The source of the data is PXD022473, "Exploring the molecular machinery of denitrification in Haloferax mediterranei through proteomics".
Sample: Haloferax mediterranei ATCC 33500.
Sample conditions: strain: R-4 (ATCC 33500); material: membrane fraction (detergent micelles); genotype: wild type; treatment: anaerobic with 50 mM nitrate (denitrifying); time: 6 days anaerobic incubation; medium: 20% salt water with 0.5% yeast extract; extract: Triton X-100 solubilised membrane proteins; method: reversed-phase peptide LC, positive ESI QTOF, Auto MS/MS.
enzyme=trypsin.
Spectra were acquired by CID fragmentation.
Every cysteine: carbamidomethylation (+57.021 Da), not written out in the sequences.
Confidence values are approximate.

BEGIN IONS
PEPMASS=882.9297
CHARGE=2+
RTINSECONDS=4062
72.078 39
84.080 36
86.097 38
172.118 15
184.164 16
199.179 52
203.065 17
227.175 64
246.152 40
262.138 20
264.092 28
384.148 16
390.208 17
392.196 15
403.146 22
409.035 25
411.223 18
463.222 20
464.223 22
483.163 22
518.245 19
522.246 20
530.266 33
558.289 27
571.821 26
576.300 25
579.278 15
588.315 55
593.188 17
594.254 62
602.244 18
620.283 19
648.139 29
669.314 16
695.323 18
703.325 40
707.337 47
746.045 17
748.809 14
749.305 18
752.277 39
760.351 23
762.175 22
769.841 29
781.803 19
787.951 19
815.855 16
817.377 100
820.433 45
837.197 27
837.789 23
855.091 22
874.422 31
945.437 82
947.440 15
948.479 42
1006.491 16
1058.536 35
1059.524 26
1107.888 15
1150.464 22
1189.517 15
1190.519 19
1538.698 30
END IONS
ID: IISDFMIQGGDPTGTGR
Assignment confidence: high, 99%
Mods: none
Calculated monoisotopic mass: 1763.8512 Da
Error: -3.6 ppm
Cleavages seen: 9 of 16
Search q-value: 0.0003
Protein match: peptidylprolyl isomerase (ppiB, I3R6V1)
Observed mass: 1763.845 Da
Peaks accounted for: 86.097 L/I immonium | 199.179 a2 | 203.065 internal SD | 227.175 b2 | 390.208 y4 | 411.223 b4-H2O | 464.223 y10-H2O++ | 558.289 b5-H2O | 576.300 b5 | 588.315 y6 | 703.325 y7 | 707.337 b6 | 760.351 y8 | 769.841 y15++ | 817.377 y9 | 820.433 b7 | 874.422 precursor-NH3++ | 945.437 y10 | 948.479 b8 | 1058.536 y11 | 1538.698 y15